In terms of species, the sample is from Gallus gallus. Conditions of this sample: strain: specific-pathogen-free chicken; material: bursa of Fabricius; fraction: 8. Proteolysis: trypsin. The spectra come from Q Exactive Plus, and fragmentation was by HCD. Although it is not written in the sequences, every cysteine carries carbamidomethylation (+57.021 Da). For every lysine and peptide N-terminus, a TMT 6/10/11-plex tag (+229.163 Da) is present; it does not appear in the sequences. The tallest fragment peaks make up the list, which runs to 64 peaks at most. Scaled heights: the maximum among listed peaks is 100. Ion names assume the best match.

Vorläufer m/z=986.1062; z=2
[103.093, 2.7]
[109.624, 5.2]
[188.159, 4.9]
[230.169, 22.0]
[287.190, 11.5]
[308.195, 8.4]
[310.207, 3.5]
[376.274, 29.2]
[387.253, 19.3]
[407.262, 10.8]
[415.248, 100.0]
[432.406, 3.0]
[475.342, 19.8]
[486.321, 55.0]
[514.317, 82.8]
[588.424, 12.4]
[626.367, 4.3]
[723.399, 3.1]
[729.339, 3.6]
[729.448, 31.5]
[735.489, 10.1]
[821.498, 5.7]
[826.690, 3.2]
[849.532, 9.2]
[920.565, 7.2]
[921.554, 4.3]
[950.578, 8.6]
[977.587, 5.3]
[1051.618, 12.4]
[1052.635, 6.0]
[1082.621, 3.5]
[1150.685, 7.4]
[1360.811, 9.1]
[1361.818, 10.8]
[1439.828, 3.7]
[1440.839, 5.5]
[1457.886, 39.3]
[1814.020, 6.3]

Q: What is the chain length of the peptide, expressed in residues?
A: The peptide has 14 residues.

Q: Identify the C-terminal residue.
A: Lysine, symbol K.

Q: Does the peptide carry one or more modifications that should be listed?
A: No.

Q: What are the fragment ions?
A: 415.25 -> b2, 514.32 -> b3, 486.32 -> a3, 1457.89 -> y11, 729.45 -> y11^2, 376.27 -> y1, 230.17 -> cleaved tag, 475.34 -> y2, 387.25 -> a2, 1051.62 -> y7, 588.42 -> y3, 287.19 -> b1, 1361.82 -> y10 iso1, 407.26 -> int. VPPL, 735.49 -> y4, 849.53 -> y5, 1360.81 -> y10, 950.58 -> y6, 308.20 -> int. PPL, 1150.69 -> y8, 920.57 -> b7, 821.50 -> b6, 1440.84 -> y11-17, 977.59 -> prec-17^2

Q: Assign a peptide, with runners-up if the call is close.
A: GQVPPLVTTNFLVK (confident)

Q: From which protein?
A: SEC24 homolog C, COPII coat complex component (SEC24C, A0A3Q2UGR5), residues 399 to 412.

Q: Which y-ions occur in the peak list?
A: y1, y2, y3, y4, y5, y6, y7, y8, y10 and y11.

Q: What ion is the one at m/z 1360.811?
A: Assignment for m/z 1360.811: y10, i.e. the last 10 residues (PLVTTNFLVK), charge 1+.